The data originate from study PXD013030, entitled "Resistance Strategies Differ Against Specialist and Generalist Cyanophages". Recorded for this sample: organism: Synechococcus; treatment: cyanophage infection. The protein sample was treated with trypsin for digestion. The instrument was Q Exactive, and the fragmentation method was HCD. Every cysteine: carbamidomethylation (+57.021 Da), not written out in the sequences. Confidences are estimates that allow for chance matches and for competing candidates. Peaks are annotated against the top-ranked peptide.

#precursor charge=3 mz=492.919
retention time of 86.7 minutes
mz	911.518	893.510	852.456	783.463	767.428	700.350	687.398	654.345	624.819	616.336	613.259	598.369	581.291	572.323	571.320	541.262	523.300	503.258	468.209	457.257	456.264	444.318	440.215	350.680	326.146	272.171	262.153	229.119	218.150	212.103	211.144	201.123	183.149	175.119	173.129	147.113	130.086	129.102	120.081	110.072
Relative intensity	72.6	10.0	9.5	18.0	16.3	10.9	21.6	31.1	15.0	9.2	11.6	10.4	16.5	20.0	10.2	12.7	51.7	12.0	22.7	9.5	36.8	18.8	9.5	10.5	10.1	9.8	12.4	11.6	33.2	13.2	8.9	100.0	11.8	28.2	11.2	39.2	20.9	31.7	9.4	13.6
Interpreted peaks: 147.113 [y1 +K], 523.300 [y5], 262.153 [y5^2], 852.456 [y8 +SEI], 624.819 [y12^2], 229.119 [b2 +DL], 440.215 [b4 +PN], 129.102 [y1-H2O], 130.086 [y1-NH3], 201.123 [a2], 326.146 [int(PNN)], 613.259 [int(PNNASE)], 110.072 [Imm-H]
Sequence: DLPNNASEIPAAHK 90%
Modifications: none
Formula: C63H101N19O22
Share of listed intensity explained: 40%
Cleavages seen: 5 of 13
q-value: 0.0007
Residues whose order the peaks leave open: D1-L2, P3-N4, N5-A6, S7-I9, P10-H13